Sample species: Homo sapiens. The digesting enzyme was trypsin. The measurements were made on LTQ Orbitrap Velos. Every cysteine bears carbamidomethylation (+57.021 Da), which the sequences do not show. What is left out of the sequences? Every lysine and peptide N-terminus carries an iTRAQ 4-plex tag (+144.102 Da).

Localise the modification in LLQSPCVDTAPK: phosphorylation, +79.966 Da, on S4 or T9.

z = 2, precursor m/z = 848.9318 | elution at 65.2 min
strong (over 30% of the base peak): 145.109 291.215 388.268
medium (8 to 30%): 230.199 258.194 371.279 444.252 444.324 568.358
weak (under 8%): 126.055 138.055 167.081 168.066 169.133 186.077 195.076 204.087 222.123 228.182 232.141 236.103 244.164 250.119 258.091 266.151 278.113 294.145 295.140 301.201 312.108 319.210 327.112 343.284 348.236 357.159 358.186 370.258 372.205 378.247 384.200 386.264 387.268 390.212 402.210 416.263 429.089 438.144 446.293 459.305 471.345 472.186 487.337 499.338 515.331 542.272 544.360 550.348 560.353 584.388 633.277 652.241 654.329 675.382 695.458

Looking at y4 at 560.353 and y5 at 675.382, the match is with S4, not with T9. The residue carrying it is S4: LLQS[Phospho]PCVDTAPK.

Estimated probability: 99%
Marked peaks:
145.109  cleaved tag
230.199  a1
258.091  internal-PC
258.194  b1
291.215  y1
343.284  a2
357.159  internal-PCV
370.258  y2-H2O
371.279  b2
388.268  y2
459.305  y3
471.345  a3
472.186  internal-PCVD
499.338  b3
560.353  y4
568.358  b4-H3PO4
675.382  y5